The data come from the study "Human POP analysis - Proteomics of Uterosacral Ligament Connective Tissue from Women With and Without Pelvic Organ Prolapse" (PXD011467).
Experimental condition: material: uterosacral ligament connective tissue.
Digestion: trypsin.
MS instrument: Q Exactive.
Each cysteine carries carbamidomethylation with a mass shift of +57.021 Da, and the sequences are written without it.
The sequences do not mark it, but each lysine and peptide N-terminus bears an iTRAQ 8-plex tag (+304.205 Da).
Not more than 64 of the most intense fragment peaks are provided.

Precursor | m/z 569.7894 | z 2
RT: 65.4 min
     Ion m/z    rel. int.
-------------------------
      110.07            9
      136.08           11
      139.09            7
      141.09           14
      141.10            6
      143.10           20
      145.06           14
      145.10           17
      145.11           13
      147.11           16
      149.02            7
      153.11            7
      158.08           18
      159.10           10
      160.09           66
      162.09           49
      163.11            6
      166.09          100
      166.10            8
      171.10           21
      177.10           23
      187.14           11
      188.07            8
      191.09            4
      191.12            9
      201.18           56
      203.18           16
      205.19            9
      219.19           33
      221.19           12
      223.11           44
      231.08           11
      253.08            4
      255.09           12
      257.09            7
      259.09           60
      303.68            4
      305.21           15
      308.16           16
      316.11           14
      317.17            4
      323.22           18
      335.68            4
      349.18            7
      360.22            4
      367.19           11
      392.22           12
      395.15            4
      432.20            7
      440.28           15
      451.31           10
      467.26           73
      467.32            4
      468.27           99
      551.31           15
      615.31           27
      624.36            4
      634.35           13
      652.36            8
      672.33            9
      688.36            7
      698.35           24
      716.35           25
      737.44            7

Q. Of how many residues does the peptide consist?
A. 7 residues.

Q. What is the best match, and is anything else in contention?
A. {"YM(+15.99)TISGF": 0.95}

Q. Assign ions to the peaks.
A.
y1 166.09
y2 223.11
b1 468.27
b2 615.31
b3 716.35
b2-CH4SO 551.31
b3-CH4SO 652.36
b3-H2O 698.35
a1 440.28
a3 688.36
immonium Y 136.08
cleaved tag 305.21

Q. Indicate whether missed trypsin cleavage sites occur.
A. There are none.